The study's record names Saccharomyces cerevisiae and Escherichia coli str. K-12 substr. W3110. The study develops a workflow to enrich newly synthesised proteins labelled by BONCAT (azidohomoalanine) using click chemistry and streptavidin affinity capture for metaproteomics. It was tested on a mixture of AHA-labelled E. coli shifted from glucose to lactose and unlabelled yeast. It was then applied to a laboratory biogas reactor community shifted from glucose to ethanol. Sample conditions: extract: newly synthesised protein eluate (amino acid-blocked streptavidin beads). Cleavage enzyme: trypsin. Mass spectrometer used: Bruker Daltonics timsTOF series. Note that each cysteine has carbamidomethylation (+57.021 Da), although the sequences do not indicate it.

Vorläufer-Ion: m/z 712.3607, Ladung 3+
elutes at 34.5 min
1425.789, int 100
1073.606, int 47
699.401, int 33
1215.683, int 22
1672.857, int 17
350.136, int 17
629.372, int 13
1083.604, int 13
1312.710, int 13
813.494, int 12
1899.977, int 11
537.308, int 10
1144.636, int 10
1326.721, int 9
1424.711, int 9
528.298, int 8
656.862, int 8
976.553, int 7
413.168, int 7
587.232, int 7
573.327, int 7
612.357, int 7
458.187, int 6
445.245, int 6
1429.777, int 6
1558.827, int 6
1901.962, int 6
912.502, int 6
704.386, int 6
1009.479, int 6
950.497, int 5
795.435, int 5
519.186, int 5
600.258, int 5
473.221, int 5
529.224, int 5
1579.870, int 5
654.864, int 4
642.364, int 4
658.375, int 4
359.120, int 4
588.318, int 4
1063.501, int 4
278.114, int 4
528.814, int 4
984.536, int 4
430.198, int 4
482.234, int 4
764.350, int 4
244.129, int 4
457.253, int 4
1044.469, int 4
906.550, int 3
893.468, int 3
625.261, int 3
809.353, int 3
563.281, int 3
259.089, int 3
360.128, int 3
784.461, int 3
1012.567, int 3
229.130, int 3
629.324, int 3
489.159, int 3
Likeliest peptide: SFDINEDVAAPYIATGARPK (very high, 99%)
Mods: none | Calculated monoisotopic mass: 2134.0695 Da | Error: -4.3 ppm | Cleavages seen: 10 of 19 | Protein's organism: Escherichia coli | Precursor neutral mass: 2134.060 Da | Order taken from the database: S1-D3, D7-V8, I13-A14, T15-K20
Identified fragments:
- 350.136: b3
- 359.120: int(NED)
- 445.245: int(APYI)
- 458.187: int(NEDV)
- 528.298: y10-H2O^2
- 537.308: y10^2
- 629.372: y6
- 813.494: y8
- 893.468: y17^2
- 976.553: y9
- 1044.469: b10-H2O
- 1073.606: y10
- 1144.636: y11
- 1215.683: y12
- 1429.777: y14
- 1558.827: y15
- 1672.857: y16